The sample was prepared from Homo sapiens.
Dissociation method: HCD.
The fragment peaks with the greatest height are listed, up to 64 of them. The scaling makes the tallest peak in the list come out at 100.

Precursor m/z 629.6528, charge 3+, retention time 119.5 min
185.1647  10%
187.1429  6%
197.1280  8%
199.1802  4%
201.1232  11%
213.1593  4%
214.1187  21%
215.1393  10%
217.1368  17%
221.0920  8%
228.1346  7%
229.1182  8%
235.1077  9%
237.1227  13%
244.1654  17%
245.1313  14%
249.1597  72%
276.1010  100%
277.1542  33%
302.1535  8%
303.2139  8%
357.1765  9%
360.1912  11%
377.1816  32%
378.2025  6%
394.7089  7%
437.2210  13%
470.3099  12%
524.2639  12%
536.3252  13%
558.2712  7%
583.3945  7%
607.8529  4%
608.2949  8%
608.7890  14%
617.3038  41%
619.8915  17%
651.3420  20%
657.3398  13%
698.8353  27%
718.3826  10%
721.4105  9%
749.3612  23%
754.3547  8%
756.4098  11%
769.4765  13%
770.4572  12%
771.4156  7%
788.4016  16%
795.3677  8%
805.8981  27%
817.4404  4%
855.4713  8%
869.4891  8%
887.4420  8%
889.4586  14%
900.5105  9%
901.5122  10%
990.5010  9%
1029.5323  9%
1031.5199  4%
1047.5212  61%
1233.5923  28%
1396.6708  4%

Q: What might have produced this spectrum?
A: LYLTYWGTTHDLTFR (confident, 99%)

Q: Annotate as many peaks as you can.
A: y4 536.3252, y5 651.3420, y6 788.4016, y6^2 394.7089, y7 889.4586, y8 990.5010, y9 1047.5212, y9^2 524.2639, y10 1233.5923, y10^2 617.3038, y11 1396.6708, y11^2 698.8353, y12^2 749.3612, y13^2 805.8981, y14^2 887.4420, b2 277.1542, y10-H2O^2 608.2949, y10-NH3^2 608.7890, a2 249.1597, internal LT-CO 187.1429, internal LT-H2O 197.1280, internal DL-CO 201.1232, internal LT 215.1393, internal DL 229.1182, internal YLT-H2O 360.1912, internal YLT 378.2025